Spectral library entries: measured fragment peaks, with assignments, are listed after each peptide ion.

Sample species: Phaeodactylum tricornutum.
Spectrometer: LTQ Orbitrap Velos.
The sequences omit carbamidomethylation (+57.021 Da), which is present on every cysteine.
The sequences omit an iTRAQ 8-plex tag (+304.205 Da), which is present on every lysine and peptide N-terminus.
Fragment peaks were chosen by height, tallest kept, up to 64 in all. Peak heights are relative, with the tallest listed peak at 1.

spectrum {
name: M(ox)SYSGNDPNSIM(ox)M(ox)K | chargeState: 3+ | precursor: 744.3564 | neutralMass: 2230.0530
136.076(0.052) Y immonium
141.093(0.044)
147.110(0.066)
159.103(0.038)
162.114(0.038)
167.081(0.039)
173.128(0.043)
184.107(0.037) int(PN-CO)
201.183(0.081)
203.183(0.071)
212.103(0.219) int(PN)
219.193(0.130)
221.194(0.112)
271.139(0.047)
281.124(0.192) int(PNS-H2O)
287.096(0.042) int(GND)
299.134(0.158) int(PNS)
305.215(0.037) cleaved tag
341.196(0.089) y3-CH4SO^2+
349.185(0.037)
367.197(0.087)
373.196(0.218) y3^2+
374.130(0.053) int(SGND)
451.313(0.249) y1
452.244(0.203) b1
534.351(0.086) y2-CH4SO
537.797(0.046)
538.234(0.097)
538.290(0.067)
539.274(0.099) b2
546.802(0.114) y7-CH4SO^2+
570.286(0.078) y7-NH3^2+
578.800(0.185) y7^2+
598.349(0.212) y2
617.388(0.147)
669.782(0.050)
678.291(0.048)
681.386(0.485) y3-CH4SO
684.328(0.050) b3-H2O
687.298(0.122)
702.337(0.156) b3
789.369(0.103) b4
794.473(0.118) y4-CH4SO
846.394(0.070) b5
858.470(0.086) y4
881.501(0.086) y5-CH4SO
896.439(0.073) b6-CH4SO
945.503(0.067) y5
960.435(0.185) b6
995.547(0.040) y6-CH4SO
1011.464(0.422) b7-CH4SO
1057.453(0.058) b7-H2O
1058.433(0.059) b7-NH3
1059.538(0.041) y6
1074.457(0.056)
1075.461(1.000) b7
1092.598(0.051) y7-CH4SO
1156.594(0.040) y7
1222.564(0.062) b9-CH4SO
1286.564(0.057) b9
1355.577(0.119) b10-H2O
1373.589(0.048) b10
1817.687(0.069)
1860.151(0.040)
}
Match confidence: secure, 99%

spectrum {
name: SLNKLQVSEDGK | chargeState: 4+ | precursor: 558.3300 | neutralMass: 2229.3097
110.071(0.051)
136.076(0.064)
141.094(0.078)
143.100(0.071)
143.109(0.046)
145.100(0.074)
145.110(0.066)
147.111(0.049)
153.111(0.064)
157.098(0.079)
159.104(0.055)
161.111(0.099)
175.119(0.097)
189.087(0.070) int(SE-CO)
201.183(0.212)
203.184(0.078)
217.082(0.065) int(SE)
219.194(0.318)
221.194(0.150)
228.134(0.044) int(LN)
242.150(0.084) int(LQ)
305.214(0.155) cleaved tag
351.228(0.268)
388.285(0.056)
388.923(0.047)
392.244(0.053) b1
404.279(0.210)
451.316(0.200) y1
464.631(0.088)
503.347(0.160)
505.327(0.070) b2
508.338(0.294) y2
525.838(0.182)
526.338(1.000) b4^2+
538.346(0.045)
540.828(0.061)
541.080(0.086)
568.883(0.085)
582.379(0.063)
582.880(0.567) b5^2+
612.383(0.211)
619.371(0.045) b3
623.365(0.329) y3
632.913(0.054)
636.395(0.101)
646.411(0.043)
646.909(0.723) b6^2+
696.443(0.135) b7^2+
711.453(0.335)
730.955(0.054) b8-H2O^2+
734.399(0.053) y4-H2O
739.959(0.087) b8^2+
752.407(0.137) y4
804.481(0.046) b9^2+
810.520(0.488)
821.430(0.058) y5-H2O
839.441(0.328) y5
894.532(0.055)
896.539(0.084)
938.508(0.143) y6
968.617(0.043)
970.621(0.093)
972.623(0.060)
1817.666(0.054)
}
Match confidence: secure, 99%

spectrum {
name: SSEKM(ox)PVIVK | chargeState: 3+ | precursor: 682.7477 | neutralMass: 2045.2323
123.795(0.032)
141.102(0.068)
145.110(0.042)
161.110(0.068)
163.110(0.036)
165.117(0.047)
166.529(0.032)
198.364(0.032)
201.183(0.253)
203.183(0.169)
219.193(0.237)
221.193(0.134)
234.278(0.040)
258.588(0.038)
273.617(0.050)
352.715(0.031)
356.928(0.032)
388.787(0.034)
421.641(0.033)
425.931(0.038)
451.314(0.134) y1
520.810(0.092) b4^2+
548.338(0.038)
550.382(0.138) y2
562.327(0.063)
594.327(0.103) b5^2+
595.060(0.035)
608.317(0.070) b3
649.415(0.076)
649.878(0.140)
655.405(0.048)
660.393(0.042)
661.082(0.175)
661.415(1.000) parent-CH4SO^3+
663.465(0.105) y3
678.389(0.057)
692.391(0.054) b7^2+
716.929(0.074)
748.930(0.099) b8^2+
762.538(0.048) y4
822.429(0.045)
839.517(0.277)
847.292(0.033)
859.588(0.217) y5
871.517(0.246)
881.522(0.088)
892.042(0.034)
913.062(0.034)
914.532(0.073)
918.049(0.044)
920.069(0.043)
944.570(0.046)
952.065(0.051)
1030.907(0.032)
1077.911(0.031)
1132.310(0.038)
1330.060(0.038)
1443.463(0.033)
1459.837(0.037)
1859.992(0.061)
1863.957(0.047)
1925.461(0.038)
1952.827(0.049)
1962.411(0.041)
}
Match confidence: secure, 99%

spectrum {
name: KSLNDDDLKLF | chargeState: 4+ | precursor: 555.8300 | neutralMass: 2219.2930
110.071(0.016)
141.093(0.026)
141.102(0.023)
145.100(0.021)
145.109(0.019)
147.106(0.014)
147.111(0.019)
153.105(0.015)
153.110(0.025)
161.110(0.012)
166.086(0.092) y1
201.183(0.027)
203.183(0.021)
219.194(0.045)
221.194(0.023)
279.170(0.104) y2
305.204(0.035)
305.215(0.041) cleaved tag
322.241(0.016)
369.258(0.058) b1^2+
388.282(0.026)
412.770(0.026) b2^2+
451.316(0.020)
461.298(0.024)
469.313(0.045) b3^2+
526.336(0.031) b4^2+
530.305(0.026)
533.342(0.015)
546.386(0.015) int(LK)
583.850(0.049) b5^2+
633.382(0.013)
638.383(0.018)
638.716(0.142)
641.363(0.035) b6^2+
642.047(0.013)
642.376(0.032)
647.381(0.023)
647.714(0.169)
648.047(1.000) b9^3+
661.415(0.013) int(DLK)
667.363(0.019)
676.406(0.015)
676.744(0.021)
679.434(0.016)
682.424(0.021)
682.926(0.023)
685.410(0.023)
685.740(0.106) b10^3+
689.872(0.012) b7-H2O^2+
698.375(0.057)
698.877(0.479) b7^2+
711.469(0.034) y3
717.944(0.021)
718.445(0.023)
746.361(0.012)
754.923(0.026)
755.418(0.080) b8^2+
763.931(0.078)
819.467(0.059)
862.480(0.027)
876.006(0.014)
1092.545(0.013)
1817.528(0.024)
1860.030(0.012)
}
Match confidence: secure, 99%

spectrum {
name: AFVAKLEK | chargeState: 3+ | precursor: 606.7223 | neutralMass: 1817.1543
110.071(0.086)
129.102(0.046)
136.075(0.134)
141.093(0.090)
141.102(0.135)
143.099(0.078)
145.100(0.126)
145.109(0.169)
147.106(0.072)
153.110(0.054)
157.096(0.048)
159.104(0.104)
161.110(0.204)
175.119(0.134)
183.149(0.072)
188.110(0.080)
201.183(0.711)
203.183(0.221)
205.190(0.079)
219.193(0.636)
221.194(0.268)
305.214(0.185) cleaved tag
307.144(0.085)
322.229(0.107)
322.241(0.076)
376.249(0.216) b1
451.316(0.278) y1
522.351(0.082)
523.315(0.226) b2
544.322(0.089)
562.332(0.303)
563.365(0.112) b5^2+
580.358(0.120) y2
594.387(0.054) a3
599.390(0.052)
619.906(0.074) b6^2+
622.386(0.140) b3
675.429(0.048) y3-H2O
684.928(0.085)
693.446(0.167)
694.436(0.052)
701.447(0.050)
710.452(0.068)
721.961(0.141) y7^2+
734.397(0.046)
748.477(0.050)
756.983(0.085)
757.479(1.000)
792.399(0.050)
799.482(0.094)
799.984(0.120)
800.489(0.363)
827.518(0.052)
828.525(0.080)
829.523(0.095)
836.518(0.084)
837.028(0.104)
837.533(0.179)
839.535(0.218)
1077.687(0.060)
1209.744(0.193)
1295.773(0.140)
1369.857(0.070)
1819.287(0.045)
}
Match confidence: secure, 99%

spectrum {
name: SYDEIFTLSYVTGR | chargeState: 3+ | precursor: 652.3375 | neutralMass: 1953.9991
110.071(0.051)
122.888(0.044)
129.102(0.123)
133.085(0.095)
136.075(0.107) Y immonium
143.994(0.043)
150.624(0.042)
153.656(0.043)
157.097(0.047)
162.114(0.056)
164.898(0.041)
187.144(0.092)
201.151(0.042)
201.182(0.058)
228.835(0.040)
231.112(0.068) int(FT-H2O)
232.139(0.049) y2
249.123(0.076) int(FT)
273.619(0.053)
333.187(0.113) y3
349.513(0.041)
384.121(0.046)
432.255(0.186) y4
465.040(0.055)
484.344(0.206)
520.802(0.050)
529.399(0.073)
580.789(0.055)
586.322(0.044)
595.317(0.201) y5
625.835(0.041)
656.860(0.060)
670.331(0.276) b3
682.350(0.742) y6
699.419(0.046)
771.380(0.107) a4
795.434(0.296) y7
795.809(0.051)
797.415(0.044)
798.366(0.058)
799.372(1.000) b4
812.654(0.051)
863.624(0.044)
884.458(0.068) a5
896.482(0.384) y8
898.160(0.041)
911.448(0.046)
912.457(0.452) b5
1025.540(0.085) y9-H2O
1043.548(0.263) y9
1059.521(0.112) b6
1142.566(0.194) b7-H2O
1413.610(0.041)
1466.450(0.042)
1593.723(0.056)
1738.859(0.041)
1816.750(0.061)
1817.600(0.098)
1828.239(0.046)
1857.102(0.046)
1860.133(0.073)
1957.178(0.046)
1962.429(0.096)
1963.240(0.084)
}
Match confidence: secure, 99%